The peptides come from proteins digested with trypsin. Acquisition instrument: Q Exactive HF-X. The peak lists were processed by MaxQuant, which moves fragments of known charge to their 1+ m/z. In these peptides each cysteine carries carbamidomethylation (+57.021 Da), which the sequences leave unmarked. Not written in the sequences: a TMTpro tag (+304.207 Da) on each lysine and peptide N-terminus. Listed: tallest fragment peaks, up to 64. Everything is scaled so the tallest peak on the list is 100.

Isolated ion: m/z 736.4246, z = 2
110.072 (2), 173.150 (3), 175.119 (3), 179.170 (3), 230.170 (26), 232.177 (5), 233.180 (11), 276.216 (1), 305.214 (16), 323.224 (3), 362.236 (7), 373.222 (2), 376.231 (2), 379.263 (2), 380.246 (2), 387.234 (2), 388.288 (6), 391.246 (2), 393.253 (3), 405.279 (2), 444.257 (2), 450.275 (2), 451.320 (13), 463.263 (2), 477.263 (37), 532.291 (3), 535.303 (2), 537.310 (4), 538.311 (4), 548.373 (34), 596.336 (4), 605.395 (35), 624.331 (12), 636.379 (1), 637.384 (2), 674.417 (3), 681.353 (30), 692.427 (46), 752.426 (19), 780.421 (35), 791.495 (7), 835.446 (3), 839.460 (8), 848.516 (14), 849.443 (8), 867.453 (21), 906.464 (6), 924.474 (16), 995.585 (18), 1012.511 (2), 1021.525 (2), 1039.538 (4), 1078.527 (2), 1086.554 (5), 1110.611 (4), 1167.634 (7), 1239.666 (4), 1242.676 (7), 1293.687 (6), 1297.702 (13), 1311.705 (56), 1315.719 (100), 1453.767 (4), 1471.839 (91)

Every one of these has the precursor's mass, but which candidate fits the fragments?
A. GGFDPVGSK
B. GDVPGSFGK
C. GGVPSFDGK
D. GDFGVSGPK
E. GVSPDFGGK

The answer is D. Matched ions (b and y): 6 for A, 6 for B, 4 for C, 16 for D and 5 for E.

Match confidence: high
Assignments: y1+ (451.320), y2+ (548.373), y3+ (605.395), y4+ (692.427), y5+ (791.495), y6+ (848.516), y7+ (995.585), y8+ (1110.611), b1+ (362.236), b2+ (477.263), b3+ (624.331), b4+ (681.353), b5+ (780.421), b6+ (867.453), b7+ (924.474), b8+ (1021.525), y4-H2O+ (674.417), b6-H2O+ (849.443), b7-H2O+ (906.464), a3+ (596.336), a5+ (752.426), a6+ (839.460), parent+ (1471.839), whole tag (305.214)